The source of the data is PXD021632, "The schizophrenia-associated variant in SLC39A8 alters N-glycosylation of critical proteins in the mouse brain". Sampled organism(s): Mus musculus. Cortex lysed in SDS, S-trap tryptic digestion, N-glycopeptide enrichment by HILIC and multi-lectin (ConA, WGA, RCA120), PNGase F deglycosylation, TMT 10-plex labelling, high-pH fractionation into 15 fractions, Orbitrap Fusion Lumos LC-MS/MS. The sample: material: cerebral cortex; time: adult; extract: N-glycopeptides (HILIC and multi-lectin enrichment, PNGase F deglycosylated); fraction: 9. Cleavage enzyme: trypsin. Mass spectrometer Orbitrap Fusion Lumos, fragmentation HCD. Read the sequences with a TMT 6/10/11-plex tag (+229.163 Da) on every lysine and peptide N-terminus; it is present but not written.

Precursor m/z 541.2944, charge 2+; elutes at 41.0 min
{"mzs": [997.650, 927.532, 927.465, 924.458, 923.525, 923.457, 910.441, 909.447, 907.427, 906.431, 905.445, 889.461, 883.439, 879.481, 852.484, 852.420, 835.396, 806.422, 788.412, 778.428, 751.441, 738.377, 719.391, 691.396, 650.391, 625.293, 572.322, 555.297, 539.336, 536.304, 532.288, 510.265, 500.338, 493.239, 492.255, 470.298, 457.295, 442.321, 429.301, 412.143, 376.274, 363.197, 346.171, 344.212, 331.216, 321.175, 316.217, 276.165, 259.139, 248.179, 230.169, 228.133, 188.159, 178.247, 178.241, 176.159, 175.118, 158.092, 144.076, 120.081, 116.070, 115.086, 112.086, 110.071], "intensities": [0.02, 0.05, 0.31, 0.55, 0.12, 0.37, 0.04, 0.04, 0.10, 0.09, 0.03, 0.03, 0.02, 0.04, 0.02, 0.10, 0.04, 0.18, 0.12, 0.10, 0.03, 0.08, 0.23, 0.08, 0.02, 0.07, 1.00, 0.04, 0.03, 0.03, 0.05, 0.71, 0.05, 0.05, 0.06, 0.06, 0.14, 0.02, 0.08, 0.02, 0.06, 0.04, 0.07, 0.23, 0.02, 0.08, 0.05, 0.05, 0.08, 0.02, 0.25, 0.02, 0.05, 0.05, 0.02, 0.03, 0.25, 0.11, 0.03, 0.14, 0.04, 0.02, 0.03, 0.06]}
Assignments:
| m/z | ion |
|---|---|
| 175.118 | y1 +R |
| 276.165 | y2 +T |
| 363.197 | y3 +S |
| 510.265 | y4 +F |
| 625.293 | y5 +N[Deamidated] |
| 738.377 | y6 +L |
| 344.212 | b1 +N |
| 457.295 | b2 +L |
| 572.322 | b3 +N[Deamidated] |
| 719.391 | b4 +F |
| 806.422 | b5 +S |
| 158.092 | y1-NH3 |
| 259.139 | y2-NH3 |
| 346.171 | y3-NH3 |
| 492.255 | y4-H2O |
| 493.239 | y4-NH3 |
| 555.297 | b3-NH3 |
| 788.412 | b5-H2O |
| 889.461 | b6-H2O |
| 316.217 | a1 |
| 429.301 | a2 |
| 691.396 | a4 |
| 778.428 | a5 |
| 532.288 | precursor-H2O^2+ |
| 112.086 | immonium R-NH3 |
| 120.081 | immonium F |
| 230.169 | cleaved tag |
Candidates, best first: {"NLN[Deamidated]FSTR": "confident"}
Calculated monoisotopic mass: 1080.5767 Da | Precursor error: -2.2 ppm | Bond coverage: 6 of 6 | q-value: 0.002 | Source protein: Neuronal cell adhesion molecule (Nrcam, Q810U4) | Protein positions: 1011-1017 | Precursor neutral mass: 1080.574 Da